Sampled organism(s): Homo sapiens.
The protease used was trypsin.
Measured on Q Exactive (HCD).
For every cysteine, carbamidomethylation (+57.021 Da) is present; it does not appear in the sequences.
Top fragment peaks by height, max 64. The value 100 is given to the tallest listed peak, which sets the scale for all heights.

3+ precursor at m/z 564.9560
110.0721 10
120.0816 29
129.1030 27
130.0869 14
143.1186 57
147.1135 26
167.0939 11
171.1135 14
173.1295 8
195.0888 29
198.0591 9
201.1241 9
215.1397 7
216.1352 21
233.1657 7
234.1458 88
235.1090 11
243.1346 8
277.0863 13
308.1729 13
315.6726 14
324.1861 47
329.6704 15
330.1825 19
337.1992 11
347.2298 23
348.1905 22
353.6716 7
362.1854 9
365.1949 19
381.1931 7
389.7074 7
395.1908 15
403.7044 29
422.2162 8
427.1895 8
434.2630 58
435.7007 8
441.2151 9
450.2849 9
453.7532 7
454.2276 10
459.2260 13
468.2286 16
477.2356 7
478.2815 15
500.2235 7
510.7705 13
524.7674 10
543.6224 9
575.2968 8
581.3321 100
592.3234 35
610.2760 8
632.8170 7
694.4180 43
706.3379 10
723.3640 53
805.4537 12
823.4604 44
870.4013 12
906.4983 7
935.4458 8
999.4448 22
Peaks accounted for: y1 +K (147.1135) | y2 +S (234.1458) | y3 +I (347.2298) | y4 +S (434.2630) | y5 +F (581.3321) | y6 +L (694.4180) | y7 +E (823.4604) | b2 +GL (171.1135) | b4 +GH (365.1949) | b5 +I (478.2815) | b6 +N (592.3234) | b7 +M (723.3640) | b7 2+ (362.1854) | b8 +M(+15.99) (870.4013) | b8 2+ (435.7007) | b9 +E (999.4448) | b9 2+ (500.2235) | y1-H2O (129.1030) | y1-NH3 (130.0869) | y2-H2O (216.1352) | y7-H2O (805.4537) | y8-CH4SO (906.4983) | y8-NH3 2+ (477.2356) | b6-NH3 (575.2968) | b7-NH3 (706.3379) | b7-NH3 2+ (353.6716) | b8-NH3 2+ (427.1895) | b9-CH4SO (935.4458) | a2 (143.1186) | a4 (337.1992) | a5 (450.2849) | prec-CH4SO 3+ (543.6224) | int. GH-CO (167.0939) | int. SI-CO (173.1295) | int. GH (195.0888) | int. SI (201.1241) | int. EL-CO (215.1397) | int. FS (235.1090) | int. EL (243.1346) | int. M(+15.99)E (277.0863) | int. LGH (308.1729) | int. LFS-H2O (330.1825) | int. LFS (348.1905) | int. GHIN (422.2162) | Imm-H (110.0721) | Imm-F (120.0816)
Sequence: GLGHINMM(+15.99)ELFSISK
Confidence in the match: 0.99
Elemental formula: C74H121N19O22S2
Precursor error: +5.1 ppm
Explained intensity: 80%
Bond coverage: 12 of 14
Source protein: Phosphoenolpyruvate carboxykinase, cytosolic [GTP] (PCK1, P35558)
Location: 568-582
Precursor neutral mass: 1691.846 Da